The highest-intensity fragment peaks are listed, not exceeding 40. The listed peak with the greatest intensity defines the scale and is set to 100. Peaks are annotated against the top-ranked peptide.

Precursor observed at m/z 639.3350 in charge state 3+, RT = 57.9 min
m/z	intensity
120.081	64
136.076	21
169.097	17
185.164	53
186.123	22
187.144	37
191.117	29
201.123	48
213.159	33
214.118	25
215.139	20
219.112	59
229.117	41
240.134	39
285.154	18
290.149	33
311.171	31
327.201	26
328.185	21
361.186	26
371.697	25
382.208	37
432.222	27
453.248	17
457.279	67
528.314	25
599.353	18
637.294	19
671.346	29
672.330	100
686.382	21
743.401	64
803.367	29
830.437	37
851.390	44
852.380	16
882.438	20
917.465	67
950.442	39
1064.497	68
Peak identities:
- y5, 457.279
- y6, 528.314
- y7, 599.353
- y8, 686.382
- y9, 743.401
- y10, 830.437
- y11, 917.465
- b2, 219.112
- b3, 290.149
- b4, 361.186
- b5, 432.222
- b8, 671.346
- y2-NH3, 201.123
- b11-H2O, 882.438
- a2, 191.117
- internal AP, 169.097
- internal AAA, 214.118
- internal AAP, 240.134
- internal AAAA, 285.154
- internal AAAP, 311.171
- internal PAAAA, 382.208
- Imm-F, 120.081
Proposed sequence: FAAAAPAAAASVSSGSAAPAAAK (99%)
PTMs: none
Molecular formula: C83H134N24O28
Calculated monoisotopic mass: 1914.9799 Da
Matched intensity: 56%
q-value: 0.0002
Order not fixed by the main ion series: F1-A2, P6-A8, A9-V12, P19-K23

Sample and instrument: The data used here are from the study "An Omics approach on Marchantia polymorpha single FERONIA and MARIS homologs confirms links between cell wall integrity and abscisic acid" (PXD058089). Sample: Marchantia polymorpha. Experimental condition: run type: fraction series; material: thallus with rhizoids; pooled conditions: Tak-1, Tak-2, Mpfer-1, Mpmri-1; extract: strong cation exchange fractionation; fraction: SCX fraction 5. Proteolysis: trypsin. For these measurements the instrument was Q Exactive Plus and fragmentation was done by HCD.